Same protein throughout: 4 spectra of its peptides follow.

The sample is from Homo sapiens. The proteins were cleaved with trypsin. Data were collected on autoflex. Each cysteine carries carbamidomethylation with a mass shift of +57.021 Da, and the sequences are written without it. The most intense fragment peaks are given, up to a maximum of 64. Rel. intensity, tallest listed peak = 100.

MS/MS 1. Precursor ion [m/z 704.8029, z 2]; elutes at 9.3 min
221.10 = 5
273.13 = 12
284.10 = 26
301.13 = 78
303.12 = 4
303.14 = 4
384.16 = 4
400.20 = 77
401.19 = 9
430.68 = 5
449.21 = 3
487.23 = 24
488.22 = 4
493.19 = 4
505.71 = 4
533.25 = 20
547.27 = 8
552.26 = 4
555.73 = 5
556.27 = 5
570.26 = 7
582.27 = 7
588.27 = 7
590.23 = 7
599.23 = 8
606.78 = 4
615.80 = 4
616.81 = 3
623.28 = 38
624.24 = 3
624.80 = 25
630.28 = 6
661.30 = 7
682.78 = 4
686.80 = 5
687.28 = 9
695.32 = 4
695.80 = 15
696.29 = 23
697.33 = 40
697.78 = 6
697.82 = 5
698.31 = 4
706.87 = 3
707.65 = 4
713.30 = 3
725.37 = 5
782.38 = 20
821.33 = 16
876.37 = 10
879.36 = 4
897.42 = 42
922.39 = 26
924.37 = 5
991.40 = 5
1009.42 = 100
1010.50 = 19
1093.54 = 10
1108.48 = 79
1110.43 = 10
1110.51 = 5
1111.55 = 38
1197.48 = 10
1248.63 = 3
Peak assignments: 533.25 = y4, 661.30 = y5 +Q, 821.33 = y6 +C, 922.39 = y7 +T, 1009.42 = y8 +S, 1108.48 = y9 +V, 623.28 = y10^2+ +H, 301.13 = b2 +YH, 400.20 = b3 +V, 487.23 = b4 +S, 588.27 = b5 +T, 876.37 = b7 +CQ, 991.40 = y8-H2O, 570.26 = b5-H2O, 273.13 = a2, 695.80 = parent-H2O^2+, 696.29 = parent-NH3^2+
Proposed sequence: YHVSTCQPTCR
Probability correct: 99%

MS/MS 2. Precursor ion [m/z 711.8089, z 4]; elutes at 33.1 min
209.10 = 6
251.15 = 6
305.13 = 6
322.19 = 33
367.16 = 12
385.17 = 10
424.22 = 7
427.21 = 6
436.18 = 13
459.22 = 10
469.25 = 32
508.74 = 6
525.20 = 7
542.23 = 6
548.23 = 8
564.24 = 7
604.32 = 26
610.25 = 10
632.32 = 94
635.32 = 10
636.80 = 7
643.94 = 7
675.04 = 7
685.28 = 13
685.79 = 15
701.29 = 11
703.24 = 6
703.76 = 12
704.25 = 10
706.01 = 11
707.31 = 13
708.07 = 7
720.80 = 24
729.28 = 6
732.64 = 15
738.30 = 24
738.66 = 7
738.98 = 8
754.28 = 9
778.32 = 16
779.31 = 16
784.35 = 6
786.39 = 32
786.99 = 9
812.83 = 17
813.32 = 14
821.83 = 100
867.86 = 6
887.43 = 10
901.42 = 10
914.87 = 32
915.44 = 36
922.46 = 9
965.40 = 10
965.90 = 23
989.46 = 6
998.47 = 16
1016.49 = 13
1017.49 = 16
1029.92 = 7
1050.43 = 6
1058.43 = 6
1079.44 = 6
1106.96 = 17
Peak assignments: 436.18 = y3 +CEK, 564.24 = y4 +Q, 701.29 = y5 +H, 901.42 = y7 +VT, 685.28 = y11^2+, 720.80 = y12^2+ +A, 778.32 = y13^2+ +D, 821.83 = y14^2+ +S, 548.23 = y14^3+, 914.87 = y15^2+ +W, 610.25 = y15^3+, 965.40 = y16^2+ +T, 643.94 = y16^3+, 1029.92 = y17^2+ +E, 1058.43 = y18^2+ +G, 1106.96 = y19^2+ +P, 738.30 = y19^3+, 209.10 = b2 +AH, 322.19 = b3 +L, 469.25 = b4 +F, 632.32 = b5 +Y, 786.39 = b7 +PG, 915.44 = b8 +E, 1016.49 = b9 +T, 508.74 = b9^2+, 784.35 = y6-H2O, 812.83 = y14-H2O^2+, 813.32 = y14-NH3^2+, 998.47 = b9-H2O, 604.32 = a5, 707.31 = parent-H2O^4+, 251.15 = HL internal, 385.17 = PGET internal, 424.22 = LFY internal, 1017.49 = b9 13C
Proposed sequence: AHLFYPGETWSDAGNHCVTHQCEK
Probability correct: 99%

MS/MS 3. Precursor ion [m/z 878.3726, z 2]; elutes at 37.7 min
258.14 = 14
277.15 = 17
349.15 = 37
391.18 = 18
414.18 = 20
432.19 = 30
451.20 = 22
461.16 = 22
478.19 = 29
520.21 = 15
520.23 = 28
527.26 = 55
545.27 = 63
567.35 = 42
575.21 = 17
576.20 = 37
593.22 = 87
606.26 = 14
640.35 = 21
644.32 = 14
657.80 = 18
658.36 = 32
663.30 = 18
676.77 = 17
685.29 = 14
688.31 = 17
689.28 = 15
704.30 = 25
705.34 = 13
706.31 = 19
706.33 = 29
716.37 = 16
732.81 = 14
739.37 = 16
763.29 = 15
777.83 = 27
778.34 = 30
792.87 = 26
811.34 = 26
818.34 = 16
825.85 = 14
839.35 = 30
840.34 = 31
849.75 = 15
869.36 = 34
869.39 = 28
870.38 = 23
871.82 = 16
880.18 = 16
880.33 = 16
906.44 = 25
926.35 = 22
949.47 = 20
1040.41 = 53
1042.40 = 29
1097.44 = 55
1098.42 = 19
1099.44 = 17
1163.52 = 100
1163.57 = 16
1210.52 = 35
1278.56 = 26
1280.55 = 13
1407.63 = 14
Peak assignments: 391.18 = y3 +N[+0.9840]EK, 520.23 = y4 +E, 706.33 = y6 +SV, 906.44 = y8 +SL, 1163.52 = y10 +PC, 1278.56 = y11 +D, 704.30 = y12^2+ +E, 777.83 = y13^2+ +F, 349.15 = b3 +NSF, 478.19 = b4 +E, 593.22 = b5 +D, 258.14 = y2-H2O, 688.31 = y6-H2O, 461.16 = b4-NH3, 575.21 = b5-H2O, 576.20 = b5-NH3, 869.36 = parent-H2O^2+, 778.34 = y13^2+ 13C
Proposed sequence: NSFEDPCSLSVEN[+0.9840]EK
Probability correct: 98%

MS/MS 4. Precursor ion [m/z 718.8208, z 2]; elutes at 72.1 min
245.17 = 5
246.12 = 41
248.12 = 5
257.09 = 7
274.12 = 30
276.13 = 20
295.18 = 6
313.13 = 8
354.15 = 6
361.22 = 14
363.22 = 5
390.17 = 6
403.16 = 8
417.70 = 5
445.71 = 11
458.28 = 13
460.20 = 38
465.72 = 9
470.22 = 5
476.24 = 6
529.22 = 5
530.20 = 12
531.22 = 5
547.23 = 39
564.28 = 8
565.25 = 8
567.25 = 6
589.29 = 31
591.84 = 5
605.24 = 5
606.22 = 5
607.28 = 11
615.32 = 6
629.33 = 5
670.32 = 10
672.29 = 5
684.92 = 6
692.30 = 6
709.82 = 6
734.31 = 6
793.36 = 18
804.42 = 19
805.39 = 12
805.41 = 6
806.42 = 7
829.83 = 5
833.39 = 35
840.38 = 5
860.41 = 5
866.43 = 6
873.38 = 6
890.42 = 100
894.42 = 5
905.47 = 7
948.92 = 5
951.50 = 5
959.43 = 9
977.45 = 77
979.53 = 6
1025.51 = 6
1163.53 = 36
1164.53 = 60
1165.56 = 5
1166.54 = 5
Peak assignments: 361.22 = y3 +VSR, 476.24 = y4 +D, 607.28 = y5 +M, 793.36 = y6 +W, 890.42 = y7 +P, 445.71 = y7^2+, 977.45 = y8 +S, 1163.53 = y9 +W, 274.12 = b2 +CL, 460.20 = b3 +W, 547.23 = b4 +S, 873.38 = y7-NH3, 959.43 = y8-H2O, 529.22 = b4-H2O, 246.12 = a2, 709.82 = parent-H2O^2+, 530.20 = PWMD internal
Proposed sequence: CLWSPWMDVSR
Probability correct: 99%

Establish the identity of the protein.
Mucin-5AC (MUC5AC, P98088).